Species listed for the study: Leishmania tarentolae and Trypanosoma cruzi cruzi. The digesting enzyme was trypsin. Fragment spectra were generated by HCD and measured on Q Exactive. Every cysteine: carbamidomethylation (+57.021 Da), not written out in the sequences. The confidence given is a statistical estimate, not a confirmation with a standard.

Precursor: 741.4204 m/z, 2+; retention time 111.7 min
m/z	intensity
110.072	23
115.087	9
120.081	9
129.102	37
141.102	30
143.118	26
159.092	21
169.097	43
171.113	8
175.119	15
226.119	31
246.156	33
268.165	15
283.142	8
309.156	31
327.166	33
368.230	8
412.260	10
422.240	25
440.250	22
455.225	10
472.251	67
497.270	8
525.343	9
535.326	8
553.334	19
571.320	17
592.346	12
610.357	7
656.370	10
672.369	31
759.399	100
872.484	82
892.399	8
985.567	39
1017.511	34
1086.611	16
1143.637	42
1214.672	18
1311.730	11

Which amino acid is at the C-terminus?
Arginine, R.

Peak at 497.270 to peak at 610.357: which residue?
The gap comes to 113.087. The residue that fits is leucine or isoleucine (L/I), residue mass 113.084.

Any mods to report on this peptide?
None.

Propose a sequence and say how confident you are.
- GLPAGTLLSTVPEAR 0.99

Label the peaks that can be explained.
141.102 is int. PA-CO | 143.118 is a2 | 169.097 is int. PA | 171.113 is b2 | 175.119 is y1 | 226.119 is int. PAG | 246.156 is y2 | 268.165 is b3 | 327.166 is int. PAGT | 440.250 is int. PAGTL | 455.225 is y4-NH3 | 472.251 is y4 | 497.270 is b6 | 553.334 is int. PAGTLL | 571.320 is y5 | 592.346 is b7-H2O | 610.357 is b7 | 656.370 is y13^2 | 672.369 is y6 | 759.399 is y7 | 872.484 is y8 | 985.567 is y9 | 1086.611 is y10 | 1143.637 is y11 | 1214.672 is y12 | 1311.730 is y13

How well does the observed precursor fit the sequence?
The calculated value is m/z 741.4197, and the resulting error is +0.9 ppm.

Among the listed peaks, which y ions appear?
y1, y2, y4, y5, y6, y7, y8, y9, y10, y11, y12 and y13.

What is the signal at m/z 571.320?
The signal at m/z 571.320 is annotated y5: the last 5 residues (VPEAR), charge 1+.

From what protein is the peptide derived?
2-oxoisovalerate dehydrogenase subunit alpha (LtaPh_2116300, A0A640KG17, Leishmania tarentolae), residues 252 to 266.